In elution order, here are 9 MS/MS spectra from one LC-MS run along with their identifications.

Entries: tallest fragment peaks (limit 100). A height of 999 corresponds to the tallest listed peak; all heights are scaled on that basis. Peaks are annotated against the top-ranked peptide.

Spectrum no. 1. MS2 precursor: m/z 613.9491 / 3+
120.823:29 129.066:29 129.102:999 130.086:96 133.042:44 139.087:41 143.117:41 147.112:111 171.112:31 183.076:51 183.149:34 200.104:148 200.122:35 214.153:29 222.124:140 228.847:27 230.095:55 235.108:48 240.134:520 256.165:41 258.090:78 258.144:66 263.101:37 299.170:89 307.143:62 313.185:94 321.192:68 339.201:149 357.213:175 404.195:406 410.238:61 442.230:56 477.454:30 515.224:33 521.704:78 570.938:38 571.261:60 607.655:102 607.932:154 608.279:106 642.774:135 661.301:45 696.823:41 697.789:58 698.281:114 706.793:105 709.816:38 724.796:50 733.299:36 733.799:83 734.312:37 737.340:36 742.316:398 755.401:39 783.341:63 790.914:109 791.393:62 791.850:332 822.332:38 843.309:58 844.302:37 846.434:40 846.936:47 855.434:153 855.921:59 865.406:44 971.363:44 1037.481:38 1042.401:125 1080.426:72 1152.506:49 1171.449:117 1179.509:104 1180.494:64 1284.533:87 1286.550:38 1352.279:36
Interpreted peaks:
ion	m/z
y1+	147.112
y2+	307.143
y3+	404.195
y6+	843.309
y7+	971.363
y8+	1042.401
y8++	521.704
y9+	1171.449
y10+	1284.533
y10++	642.774
y11++	706.793
y12++	742.316
y13++	791.850
y14+++	570.938
b2+	258.144
b3+	357.213
y1-H2O+	129.102
y1-NH3+	130.086
y11-H2O++	697.789
y11-NH3++	698.281
y12-NH3++	733.799
y13-NH3++	783.341
b2-H2O+	240.134
b3-H2O+	339.201
b4-H2O+	410.238
b12-H2O++	709.816
p-NH3+++	608.279
internal-VA-CO	143.117
internal-VA	171.112
internal-AQ	200.104
internal-PC[Carbamidomethyl]-CO	230.095
internal-PC[Carbamidomethyl]	258.090
internal-VAQ	299.170
internal-AQL	313.185
internal-AQLE	442.230
imm. C(cam)	133.042
Potential peptides:
#1 EKVAQLEAQC[Carbamidomethyl]QEPC[Carbamidomethyl]K plus a sodium ion in place of a proton (+21.982 Da), site not determined (90%)

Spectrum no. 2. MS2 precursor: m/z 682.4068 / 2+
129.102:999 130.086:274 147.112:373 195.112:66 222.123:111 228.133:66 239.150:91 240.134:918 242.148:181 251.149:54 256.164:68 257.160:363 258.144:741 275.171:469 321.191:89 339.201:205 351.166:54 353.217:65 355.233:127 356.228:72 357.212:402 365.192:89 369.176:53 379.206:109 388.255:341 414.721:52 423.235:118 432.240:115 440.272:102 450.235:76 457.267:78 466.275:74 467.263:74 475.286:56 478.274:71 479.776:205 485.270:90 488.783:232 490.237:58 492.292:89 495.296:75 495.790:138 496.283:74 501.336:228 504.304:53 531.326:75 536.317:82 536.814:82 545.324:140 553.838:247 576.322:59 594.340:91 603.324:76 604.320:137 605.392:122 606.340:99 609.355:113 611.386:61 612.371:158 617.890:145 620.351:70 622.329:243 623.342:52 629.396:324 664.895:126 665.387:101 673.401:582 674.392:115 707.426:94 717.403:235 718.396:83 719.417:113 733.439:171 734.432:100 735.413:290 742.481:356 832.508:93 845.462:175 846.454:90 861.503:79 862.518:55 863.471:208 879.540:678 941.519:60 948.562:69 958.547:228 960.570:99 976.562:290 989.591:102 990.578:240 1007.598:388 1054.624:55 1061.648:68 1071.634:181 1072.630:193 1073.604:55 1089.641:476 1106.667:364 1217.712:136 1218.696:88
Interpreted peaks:
ion	m/z
y1+	147.112
y2+	275.171
y3+	388.255
y4+	501.336
y5+	629.396
y6+	742.481
y7+	879.540
y7++	440.272
y8+	1007.598
y8++	504.304
y9+	1106.667
y9++	553.838
y10++	617.890
b2+	258.144
b3+	357.212
b4+	485.270
b5+	622.329
b6+	735.413
b7+	863.471
b7++	432.240
b8+	976.562
b8++	488.783
b9+	1089.641
b9++	545.324
b10++	609.355
y1-H2O+	129.102
y1-NH3+	130.086
y2-H2O+	257.160
y5-NH3+	612.371
y7-NH3+	862.518
y8-NH3+	990.578
y8-NH3++	495.790
b2-H2O+	240.134
b3-H2O+	339.201
b4-H2O+	467.263
b5-H2O+	604.320
b6-H2O+	717.403
b7-H2O+	845.462
b7-H2O++	423.235
b8-H2O+	958.547
b8-H2O++	479.776
b9-H2O+	1071.634
b9-H2O++	536.317
b9-NH3++	536.814
a8+	948.562
a9+	1061.648
p-H2O++	673.401
internal-VQ	228.133
internal-IQ	242.148
internal-HI	251.149
internal-IQL	355.233
internal-KVQ	356.228
internal-VQH	365.192
internal-QHI	379.206
internal-VQHI	478.274
internal-HIQL	492.292
b9-H2O+ isotope	1072.630
Potential peptides:
#1 EKVQHIQLLQK (99%)

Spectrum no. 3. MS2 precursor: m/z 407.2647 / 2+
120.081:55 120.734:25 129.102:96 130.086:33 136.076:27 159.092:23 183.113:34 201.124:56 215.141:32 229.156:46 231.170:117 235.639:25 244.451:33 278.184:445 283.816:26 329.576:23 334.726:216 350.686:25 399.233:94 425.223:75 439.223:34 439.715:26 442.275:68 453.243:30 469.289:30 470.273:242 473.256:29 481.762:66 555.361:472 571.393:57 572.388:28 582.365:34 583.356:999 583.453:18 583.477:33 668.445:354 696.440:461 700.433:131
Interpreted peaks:
ion	m/z
y2+	231.170
y5+	571.393
y6+	700.433
b3+	399.233
b4+	470.273
b4++	235.639
b5+	583.356
b6+	696.440
b4-NH3+	453.243
a2+	215.141
a4+	442.275
a5+	555.361
a6+	668.445
Potential peptides:
#1 LERALLV (99%)

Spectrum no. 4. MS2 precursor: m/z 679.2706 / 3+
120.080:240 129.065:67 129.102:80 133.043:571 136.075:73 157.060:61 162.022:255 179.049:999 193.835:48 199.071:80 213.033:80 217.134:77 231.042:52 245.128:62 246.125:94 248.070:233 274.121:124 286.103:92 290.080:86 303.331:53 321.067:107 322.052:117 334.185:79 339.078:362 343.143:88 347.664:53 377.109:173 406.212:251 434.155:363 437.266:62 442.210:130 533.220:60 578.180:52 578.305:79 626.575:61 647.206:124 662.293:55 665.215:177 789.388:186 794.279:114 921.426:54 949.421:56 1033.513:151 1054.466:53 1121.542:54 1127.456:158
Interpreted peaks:
ion	m/z
y1+	179.049
y2+	339.078
y7+	794.279
y10+	1127.456
b2+	248.070
b3+	377.109
b5+	578.180
b6+	665.215
y2-H2O+	321.067
b6-H2O+	647.206
internal-PVH	334.185
internal-PFPVH	578.305
imm. F	120.080
imm. C(cam)	133.043
Potential peptides:
#1 SC[Carbamidomethyl]ESNSPFPVHPGTAEC[Carbamidomethyl]C[Carbamidomethyl] (90%)

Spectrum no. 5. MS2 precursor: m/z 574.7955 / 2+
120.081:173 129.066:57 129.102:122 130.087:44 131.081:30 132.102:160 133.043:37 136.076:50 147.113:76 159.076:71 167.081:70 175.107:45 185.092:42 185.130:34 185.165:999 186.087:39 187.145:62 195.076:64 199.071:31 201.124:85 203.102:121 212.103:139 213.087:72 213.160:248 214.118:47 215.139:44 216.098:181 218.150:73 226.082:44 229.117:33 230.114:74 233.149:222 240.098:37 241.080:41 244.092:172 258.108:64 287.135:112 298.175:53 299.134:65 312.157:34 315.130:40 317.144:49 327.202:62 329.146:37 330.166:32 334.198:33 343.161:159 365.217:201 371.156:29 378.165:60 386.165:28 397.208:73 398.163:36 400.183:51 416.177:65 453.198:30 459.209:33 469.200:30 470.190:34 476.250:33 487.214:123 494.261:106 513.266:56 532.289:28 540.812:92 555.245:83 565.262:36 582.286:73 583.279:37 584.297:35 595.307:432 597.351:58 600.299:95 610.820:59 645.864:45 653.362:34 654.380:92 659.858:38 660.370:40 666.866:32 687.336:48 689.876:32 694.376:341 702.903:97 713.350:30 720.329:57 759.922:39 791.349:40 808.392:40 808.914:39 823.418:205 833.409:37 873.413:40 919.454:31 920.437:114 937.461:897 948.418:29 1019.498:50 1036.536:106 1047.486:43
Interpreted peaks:
ion	m/z
y1+	132.102
y2+	233.149
y3+	334.198
b2+	159.076
b3+	287.135
b4+	416.177
b5+	487.214
b6+	600.299
b7+	687.336
y2-H2O+	215.139
b4-H2O+	398.163
b5-H2O+	469.200
b5-NH3+	470.190
b6-H2O+	582.286
a2+	131.081
Potential peptides:
#1 TGQEALSQTTI (90%)

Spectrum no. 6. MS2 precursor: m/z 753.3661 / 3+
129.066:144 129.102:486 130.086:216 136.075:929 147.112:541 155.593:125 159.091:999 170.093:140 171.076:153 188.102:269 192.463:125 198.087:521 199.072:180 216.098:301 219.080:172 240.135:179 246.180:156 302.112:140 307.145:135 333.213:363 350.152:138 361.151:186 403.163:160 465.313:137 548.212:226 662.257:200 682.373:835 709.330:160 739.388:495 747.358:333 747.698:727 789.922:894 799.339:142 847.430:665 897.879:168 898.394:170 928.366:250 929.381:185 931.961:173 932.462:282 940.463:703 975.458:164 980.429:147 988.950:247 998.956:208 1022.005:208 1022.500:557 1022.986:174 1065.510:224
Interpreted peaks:
ion	m/z
y1+	147.112
y2+	246.180
y3+	333.213
y13++	682.373
y14++	739.388
y15++	789.922
y16++	847.430
y17++	940.463
y18++	1022.005
y19++	1065.510
b2+	216.098
y1-H2O+	129.102
y1-NH3+	130.086
y17-NH3++	931.961
b2-H2O+	198.087
b2-NH3+	199.072
b3-H2O+	361.151
b4-NH3+	548.212
b5-H2O+	662.257
b16-H2O++	897.879
b16-NH3++	898.394
a2+	188.102
p-H2O+++	747.358
p-NH3+++	747.698
internal-WD	302.112
internal-YW	350.152
internal-WDT	403.163
imm. Y	136.075
imm. W	159.091
y17-NH3++ isotope	932.462
Potential peptides:
#1 QSYWDTNPTRAQGYSGLSVK (99%)

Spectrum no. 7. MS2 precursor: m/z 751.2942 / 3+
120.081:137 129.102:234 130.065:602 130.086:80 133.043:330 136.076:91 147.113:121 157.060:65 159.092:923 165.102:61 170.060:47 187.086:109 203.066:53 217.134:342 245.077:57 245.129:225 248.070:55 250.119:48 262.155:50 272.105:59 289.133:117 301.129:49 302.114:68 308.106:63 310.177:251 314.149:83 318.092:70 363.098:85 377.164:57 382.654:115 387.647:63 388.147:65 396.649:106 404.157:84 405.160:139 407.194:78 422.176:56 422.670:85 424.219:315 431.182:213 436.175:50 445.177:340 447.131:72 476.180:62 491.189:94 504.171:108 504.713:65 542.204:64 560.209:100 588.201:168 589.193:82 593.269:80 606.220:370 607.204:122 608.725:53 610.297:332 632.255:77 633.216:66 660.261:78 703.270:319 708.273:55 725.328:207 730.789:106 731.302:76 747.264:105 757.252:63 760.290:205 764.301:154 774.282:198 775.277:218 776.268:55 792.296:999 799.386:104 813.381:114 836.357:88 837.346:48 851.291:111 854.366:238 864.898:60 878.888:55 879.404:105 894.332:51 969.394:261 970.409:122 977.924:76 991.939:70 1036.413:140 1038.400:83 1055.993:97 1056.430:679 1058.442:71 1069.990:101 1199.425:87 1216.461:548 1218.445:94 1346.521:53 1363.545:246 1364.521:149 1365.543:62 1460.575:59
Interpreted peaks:
ion	m/z
y1+	147.113
y2+	310.177
y3+	424.219
y4+	610.297
y5+	725.328
y6+	854.366
y7+	969.394
y8+	1056.430
y9+	1216.461
y9++	608.725
y10+	1363.545
y11+	1460.575
y11++	730.789
b2+	289.133
b3+	404.157
b4+	491.189
b5+	606.220
b6+	792.296
b6++	396.649
b7++	445.177
b8+	1036.413
y1-H2O+	129.102
y1-NH3+	130.086
y3-NH3+	407.194
y4-NH3+	593.269
y6-H2O+	836.357
y6-NH3+	837.346
y8-H2O+	1038.400
y9-NH3+	1199.425
y10-NH3+	1346.521
b2-NH3+	272.105
b5-H2O+	588.201
b5-NH3+	589.193
b6-H2O+	774.282
b6-NH3+	775.277
b6-H2O++	387.647
b7-H2O++	436.175
a1+	133.043
a6+	764.301
internal-DS	203.066
internal-PF-CO	217.134
internal-DE	245.077
internal-PF	245.129
internal-C[Carbamidomethyl]S	248.070
internal-WN	301.129
internal-DW	302.114
internal-FC[Carbamidomethyl]	308.106
internal-DSD	318.092
internal-C[Carbamidomethyl]SD	363.098
internal-PFC[Carbamidomethyl]	405.160
internal-DSDW	504.171
imm. F	120.081
imm. Y	136.076
imm. W	159.092
Potential peptides:
#1 C[Carbamidomethyl]KDSDWPFC[Carbamidomethyl]SDEDWNYK (99%)

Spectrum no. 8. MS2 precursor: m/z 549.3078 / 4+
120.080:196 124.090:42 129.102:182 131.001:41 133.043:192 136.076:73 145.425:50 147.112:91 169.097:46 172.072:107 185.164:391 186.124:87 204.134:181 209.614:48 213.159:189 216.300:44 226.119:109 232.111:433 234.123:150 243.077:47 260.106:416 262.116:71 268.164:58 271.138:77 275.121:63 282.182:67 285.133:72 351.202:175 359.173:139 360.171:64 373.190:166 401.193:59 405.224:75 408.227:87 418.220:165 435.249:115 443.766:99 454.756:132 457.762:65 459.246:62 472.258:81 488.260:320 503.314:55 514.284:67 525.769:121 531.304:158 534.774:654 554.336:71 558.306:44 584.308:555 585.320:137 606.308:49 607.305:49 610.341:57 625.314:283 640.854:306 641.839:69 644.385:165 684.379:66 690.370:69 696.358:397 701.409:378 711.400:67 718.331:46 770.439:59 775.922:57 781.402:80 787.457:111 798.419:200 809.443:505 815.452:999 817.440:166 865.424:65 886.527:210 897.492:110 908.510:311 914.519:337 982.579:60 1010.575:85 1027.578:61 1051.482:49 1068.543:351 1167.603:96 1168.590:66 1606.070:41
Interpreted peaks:
ion	m/z
y1+	147.112
y2+	204.134
y3+	351.202
y4+	488.260
y5+	625.314
y6+	696.358
y7+	809.443
y7++	405.224
y8+	908.510
y8++	454.756
y9+	1068.543
y9++	534.774
y10+	1167.603
y10++	584.308
y11++	640.854
y14++	775.922
b2+	262.116
b3+	418.220
b3++	209.614
b4+	531.304
b5+	644.385
b6+	701.409
b7+	815.452
b7++	408.227
b8+	914.519
b8++	457.762
y1-H2O+	129.102
y2-H2O+	186.124
b3-NH3+	401.193
b4-NH3+	514.284
b6-NH3+	684.379
b7-NH3+	798.419
b8-NH3+	897.492
b9-NH3+	1010.575
a2+	234.123
a7+	787.457
a8+	886.527
internal-GN	172.072
internal-VL-CO	185.164
internal-VL	213.159
internal-VC[Carbamidomethyl]-CO	232.111
internal-VC[Carbamidomethyl]	260.106
internal-GNV	271.138
internal-HF	285.133
internal-VC[Carbamidomethyl]V	359.173
internal-LVC[Carbamidomethyl]	373.190
internal-LAHH	459.246
internal-VLVC[Carbamidomethyl]	472.258
imm. F	120.080
imm. C(cam)	133.043
Potential peptides:
#1 NFRLLGNVLVC[Carbamidomethyl]VLAHHFGK (99%)

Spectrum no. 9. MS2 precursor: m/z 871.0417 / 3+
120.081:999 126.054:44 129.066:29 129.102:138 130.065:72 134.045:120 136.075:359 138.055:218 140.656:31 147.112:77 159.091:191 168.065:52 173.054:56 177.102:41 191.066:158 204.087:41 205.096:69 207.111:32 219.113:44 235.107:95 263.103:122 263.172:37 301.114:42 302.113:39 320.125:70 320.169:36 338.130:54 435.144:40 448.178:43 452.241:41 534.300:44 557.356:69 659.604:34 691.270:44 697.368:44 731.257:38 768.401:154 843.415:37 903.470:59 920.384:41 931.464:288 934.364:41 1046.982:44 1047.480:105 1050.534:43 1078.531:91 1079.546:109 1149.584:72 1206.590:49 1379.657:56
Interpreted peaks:
ion	m/z
y1+	134.045
y2+	191.066
y3+	338.130
b2+	320.169
b4+	534.300
b5+	697.368
b6+	768.401
b7+	931.464
b8+	1078.531
b9+	1149.584
b10+	1206.590
y2-H2O+	173.054
y3-H2O+	320.125
y4-H2O+	435.144
a7+	903.470
a8+	1050.534
internal-AG	129.066
internal-GF-CO	177.102
internal-GF	205.096
internal-YA-CO	207.111
internal-FA	219.113
internal-YA	235.107
internal-FD	263.103
internal-AGGD	301.114
imm. F	120.081
imm. Y	136.075
Potential peptides:
#1 YRLTYAYFAGGDAGDAFDGFDFGD (90%)

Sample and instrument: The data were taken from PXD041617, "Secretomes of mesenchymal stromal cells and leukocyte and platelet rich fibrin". The sample derives from Homo sapiens. Recorded for this sample: material: L-PRF conditioned medium; extract: conditioned medium, 3 kDa ultrafiltration. The proteins underwent trypsin digestion. Acquisition: HCD on LTQ Orbitrap Elite.